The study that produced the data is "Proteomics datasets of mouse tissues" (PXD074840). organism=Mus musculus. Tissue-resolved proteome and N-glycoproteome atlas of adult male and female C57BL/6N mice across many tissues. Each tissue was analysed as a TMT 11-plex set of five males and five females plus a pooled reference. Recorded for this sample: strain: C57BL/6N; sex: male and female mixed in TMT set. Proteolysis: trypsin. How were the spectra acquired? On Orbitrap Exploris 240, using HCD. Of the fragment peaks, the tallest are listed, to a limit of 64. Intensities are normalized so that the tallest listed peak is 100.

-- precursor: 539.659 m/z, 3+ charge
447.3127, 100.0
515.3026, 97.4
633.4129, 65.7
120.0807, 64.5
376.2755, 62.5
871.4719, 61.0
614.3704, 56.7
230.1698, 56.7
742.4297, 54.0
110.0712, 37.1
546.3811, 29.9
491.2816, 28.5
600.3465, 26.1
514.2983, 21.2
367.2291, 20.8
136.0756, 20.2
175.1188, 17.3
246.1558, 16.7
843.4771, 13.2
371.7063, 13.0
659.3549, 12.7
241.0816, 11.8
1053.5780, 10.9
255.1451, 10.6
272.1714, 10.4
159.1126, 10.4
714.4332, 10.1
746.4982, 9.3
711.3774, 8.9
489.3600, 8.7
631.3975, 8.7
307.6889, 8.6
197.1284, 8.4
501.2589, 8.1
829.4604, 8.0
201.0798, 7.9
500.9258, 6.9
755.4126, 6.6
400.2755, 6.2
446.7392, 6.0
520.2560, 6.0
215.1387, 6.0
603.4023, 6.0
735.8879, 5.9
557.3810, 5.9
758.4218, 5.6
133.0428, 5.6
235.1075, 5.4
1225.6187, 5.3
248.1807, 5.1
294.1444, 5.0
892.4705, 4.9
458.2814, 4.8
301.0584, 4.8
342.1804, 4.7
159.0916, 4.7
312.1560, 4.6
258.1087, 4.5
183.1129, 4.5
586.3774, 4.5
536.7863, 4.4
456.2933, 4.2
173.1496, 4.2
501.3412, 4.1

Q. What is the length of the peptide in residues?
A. A total of 11 residues.

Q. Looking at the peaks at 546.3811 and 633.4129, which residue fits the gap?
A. A residue mass of 87.0320, that of serine (S), matches the observed gap of 87.0318.

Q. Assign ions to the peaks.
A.
376.2755,y1 +K[TMT6plex]
447.3127,y2 +A
546.3811,y3 +V
633.4129,y4 +S
746.4982,y5 +I
400.2755,b2 +[TMT6plex]-GL
515.3026,b3 +D
614.3704,b4 +V
742.4297,b5 +Q
871.4719,b6 +E
600.3465,y9-H2O^2
1053.5780,b8-H2O
586.3774,a4
714.4332,a5
843.4771,a6
258.1087,int(QE)
230.1698,whole tag

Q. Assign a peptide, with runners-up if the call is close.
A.
- [TMT6plex]-GLDVQEISVAK[TMT6plex], probability 99%

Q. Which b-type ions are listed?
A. b2, b3, b4, b5 and b6.

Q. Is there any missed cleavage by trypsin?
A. Missed cleavages: none.

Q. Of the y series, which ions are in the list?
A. y1, y2, y3, y4 and y5.